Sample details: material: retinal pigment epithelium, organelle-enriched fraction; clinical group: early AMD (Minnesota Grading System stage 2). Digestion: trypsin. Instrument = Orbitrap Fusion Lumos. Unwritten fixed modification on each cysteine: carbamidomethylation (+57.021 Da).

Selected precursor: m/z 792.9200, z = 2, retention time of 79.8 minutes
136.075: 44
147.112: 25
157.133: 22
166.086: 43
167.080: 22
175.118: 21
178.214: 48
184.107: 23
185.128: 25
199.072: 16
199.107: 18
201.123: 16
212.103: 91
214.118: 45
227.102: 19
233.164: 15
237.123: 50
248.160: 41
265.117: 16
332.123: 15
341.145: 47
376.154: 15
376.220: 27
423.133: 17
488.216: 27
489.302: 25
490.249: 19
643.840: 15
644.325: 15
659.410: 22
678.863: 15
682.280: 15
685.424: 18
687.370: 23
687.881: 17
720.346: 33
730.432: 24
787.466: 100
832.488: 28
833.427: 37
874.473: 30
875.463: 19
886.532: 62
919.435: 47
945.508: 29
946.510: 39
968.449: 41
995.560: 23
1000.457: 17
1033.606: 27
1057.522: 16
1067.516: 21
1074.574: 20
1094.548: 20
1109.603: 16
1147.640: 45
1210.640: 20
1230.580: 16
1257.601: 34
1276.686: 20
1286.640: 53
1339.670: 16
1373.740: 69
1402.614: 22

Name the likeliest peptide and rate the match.
PNPENFVGAGIIQTK [99%]

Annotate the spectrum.
y8	787.47
b2	212.10
y13	1373.74
y9	886.53
internal NPE	341.15
y11	1147.64
y2	248.16
y3	376.22
internal PENF	488.22
y10	1033.61
y1	147.11
y4	489.30
a2	184.11
y13++	687.37
y6	659.41
y12	1276.69
y13-NH3++	678.86
b6-NH3	682.28

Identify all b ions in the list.
b2.

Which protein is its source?
AP-2 complex subunit alpha-1 (AP2A1, O95782), residues 921 to 935.

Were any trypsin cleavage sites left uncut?
There are none.

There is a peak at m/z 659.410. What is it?
m/z 659.410 corresponds to y6, i.e. the last 6 residues (GIIQTK), charge 1+.